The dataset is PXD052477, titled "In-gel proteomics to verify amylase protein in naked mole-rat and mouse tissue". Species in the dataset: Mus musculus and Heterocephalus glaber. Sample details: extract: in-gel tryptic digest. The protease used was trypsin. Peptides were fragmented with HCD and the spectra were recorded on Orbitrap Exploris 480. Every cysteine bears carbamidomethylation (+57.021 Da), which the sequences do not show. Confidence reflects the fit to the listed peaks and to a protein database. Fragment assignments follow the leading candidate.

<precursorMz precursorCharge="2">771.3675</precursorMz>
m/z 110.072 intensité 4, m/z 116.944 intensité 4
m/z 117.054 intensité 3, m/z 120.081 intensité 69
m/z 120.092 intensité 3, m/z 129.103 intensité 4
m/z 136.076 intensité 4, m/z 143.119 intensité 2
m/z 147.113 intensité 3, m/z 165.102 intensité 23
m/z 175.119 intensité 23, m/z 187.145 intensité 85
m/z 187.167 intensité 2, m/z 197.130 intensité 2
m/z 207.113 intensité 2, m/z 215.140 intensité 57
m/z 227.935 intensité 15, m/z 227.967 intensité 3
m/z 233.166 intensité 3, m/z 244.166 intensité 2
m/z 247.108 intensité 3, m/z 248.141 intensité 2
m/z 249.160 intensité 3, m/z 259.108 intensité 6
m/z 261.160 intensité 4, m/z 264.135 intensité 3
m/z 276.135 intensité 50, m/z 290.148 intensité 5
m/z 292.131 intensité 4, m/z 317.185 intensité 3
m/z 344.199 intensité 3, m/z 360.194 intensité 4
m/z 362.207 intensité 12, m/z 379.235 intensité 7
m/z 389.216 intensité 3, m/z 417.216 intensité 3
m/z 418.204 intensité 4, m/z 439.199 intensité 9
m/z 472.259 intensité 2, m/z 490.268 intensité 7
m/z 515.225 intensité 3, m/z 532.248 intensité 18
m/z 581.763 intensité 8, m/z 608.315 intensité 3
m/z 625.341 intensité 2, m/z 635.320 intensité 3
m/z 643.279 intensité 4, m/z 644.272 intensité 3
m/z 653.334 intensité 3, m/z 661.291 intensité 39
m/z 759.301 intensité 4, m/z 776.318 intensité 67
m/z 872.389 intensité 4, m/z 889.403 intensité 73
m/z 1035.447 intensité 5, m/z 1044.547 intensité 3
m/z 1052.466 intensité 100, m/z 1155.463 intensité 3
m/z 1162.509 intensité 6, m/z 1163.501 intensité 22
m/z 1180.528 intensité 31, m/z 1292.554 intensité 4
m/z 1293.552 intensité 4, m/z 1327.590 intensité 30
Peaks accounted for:
* 120.08 = imm F
* 136.08 = imm Y
* 175.12 = y1
* 187.15 = a2
* 197.13 = b2-H2O
* 215.14 = b2
* 233.17 = internal LF-CO
* 248.14 = internal FQ-CO
* 261.16 = internal LF
* 264.14 = internal QY-CO
* 276.14 = internal FQ
* 290.15 = y2
* 292.13 = internal QY
* 344.20 = b3-H2O
* 362.21 = b3
* 389.22 = internal LFQ
* 418.20 = y3
* 439.20 = internal FQY
* 472.26 = b4-H2O
* 490.27 = b4
* 515.23 = y4-NH3
* 532.25 = y4
* 581.76 = y9-H2O²⁺
* 635.32 = b5-H2O
* 643.28 = y5-H2O
* 653.33 = b5
* 661.29 = y5
* 776.32 = y6
* 889.40 = y7
* 1035.45 = y8-NH3
* 1052.47 = y8
* 1162.51 = y9-H2O
* 1163.50 = y9-NH3
* 1180.53 = y9
* 1327.59 = y10
Best candidate: TLFQYIDENQDR (very strong)
Mass error: +3.0 ppm
Matched intensity: 86%
Bonds covered: 10 of 11
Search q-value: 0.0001